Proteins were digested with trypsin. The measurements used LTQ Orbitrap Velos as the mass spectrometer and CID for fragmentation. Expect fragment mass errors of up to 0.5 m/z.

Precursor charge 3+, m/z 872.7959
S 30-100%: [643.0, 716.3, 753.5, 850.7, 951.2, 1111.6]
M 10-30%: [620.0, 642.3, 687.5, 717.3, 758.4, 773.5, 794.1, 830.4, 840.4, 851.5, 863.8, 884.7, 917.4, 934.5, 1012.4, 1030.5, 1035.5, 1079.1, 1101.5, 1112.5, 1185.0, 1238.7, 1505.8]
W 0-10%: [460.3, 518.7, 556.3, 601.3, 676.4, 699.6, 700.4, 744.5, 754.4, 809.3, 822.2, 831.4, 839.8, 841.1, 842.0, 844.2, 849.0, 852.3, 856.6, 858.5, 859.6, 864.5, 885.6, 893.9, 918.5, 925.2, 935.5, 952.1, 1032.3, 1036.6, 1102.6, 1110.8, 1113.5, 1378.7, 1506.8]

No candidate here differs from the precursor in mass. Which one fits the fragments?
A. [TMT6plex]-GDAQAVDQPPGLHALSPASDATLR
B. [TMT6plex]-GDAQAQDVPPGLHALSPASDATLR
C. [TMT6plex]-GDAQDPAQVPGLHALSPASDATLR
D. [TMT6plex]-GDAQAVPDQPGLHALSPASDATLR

C; [TMT6plex]-GDAQDPAQVPGLHALSPASDATLR. Tally of matched b and y ions: 18 for A, 19 for B, 22 for C and 18 for D.

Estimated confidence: confident, 99%
Peaks accounted for:
- 850.7: b(15)^2
- 716.3: b(5)
- 951.2: y(19)^2
- 753.5: y(15)^2
- 1111.6: b(9)
- 1505.8: y(15)
- 794.1: b(14)^2 or y(16)-H2O^2
- 1101.5: y(11)
- 917.4: y(9)
- 758.4: b(13)^2
- 830.4: y(8)
- 1030.5: y(10)
- 1112.5: b(9) 13C
- 1238.7: y(12)
- 717.3: b(5) 13C
- 620.0: y(12)^2
- 1079.1: b(20)^2
- 1378.7: b(12)
- 918.5: y(9) 13C
- 744.5: y(15)-H2O^2
- 1506.8: y(15) 13C
- 460.3: y(4)
- 676.4: y(13)^2
- 601.3: b(4)
- 831.4: y(8) 13C
- 1102.6: y(11) 13C